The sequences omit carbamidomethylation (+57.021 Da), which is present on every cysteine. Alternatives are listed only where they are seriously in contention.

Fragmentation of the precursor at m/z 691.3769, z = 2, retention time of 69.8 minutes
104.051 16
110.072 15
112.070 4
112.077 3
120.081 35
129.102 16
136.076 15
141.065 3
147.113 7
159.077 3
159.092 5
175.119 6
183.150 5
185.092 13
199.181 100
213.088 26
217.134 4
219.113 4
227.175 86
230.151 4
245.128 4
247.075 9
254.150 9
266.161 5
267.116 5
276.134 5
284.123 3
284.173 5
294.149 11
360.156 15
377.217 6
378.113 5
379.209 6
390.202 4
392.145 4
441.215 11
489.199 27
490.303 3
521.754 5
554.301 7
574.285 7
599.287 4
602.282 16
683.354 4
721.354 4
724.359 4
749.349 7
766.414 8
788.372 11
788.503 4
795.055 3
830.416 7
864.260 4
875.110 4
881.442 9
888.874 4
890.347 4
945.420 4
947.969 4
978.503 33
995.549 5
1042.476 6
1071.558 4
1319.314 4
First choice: LLIPDFELFM[Oxidation]K
Estimated confidence: 0.99
Could also be: nothing close
Formula: C67H104N12O17S; Bonds covered: 9 of 10; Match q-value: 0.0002; From protein: LysM domain-containing protein (TPE_0466, S5ZK63); Observed mass: 1380.739 Da
Peaks accounted for: 147.113 y1 | 294.149 y2 | 441.215 y3 | 554.301 y4 | 683.354 y5 | 830.416 y6 | 945.420 y7 | 1042.476 y8 | 521.754 y8^2+ | 227.175 b2 | 129.102 y1-18 | 230.151 y2-64 | 377.217 y3-64 | 490.303 y4-64 | 766.414 y6-64 | 881.442 y7-64 | 199.181 a2 | 185.092 internal-PD-28 | 213.088 internal-PD | 360.156 internal-PDF | 390.202 internal-FEL | 392.145 internal-DFE | 489.199 internal-PDFE | 602.282 internal-PDFEL | 749.349 internal-PDFELF | 104.051 M immonium | 120.081 F immonium

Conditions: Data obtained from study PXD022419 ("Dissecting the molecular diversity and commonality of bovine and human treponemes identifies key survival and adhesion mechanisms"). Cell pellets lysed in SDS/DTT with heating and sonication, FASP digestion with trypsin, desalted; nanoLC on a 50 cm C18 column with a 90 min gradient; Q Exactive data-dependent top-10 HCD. The sample: organism: Treponema pedis; material: cell pellet. Proteolytic enzyme: trypsin. Analysis was carried out on Q Exactive.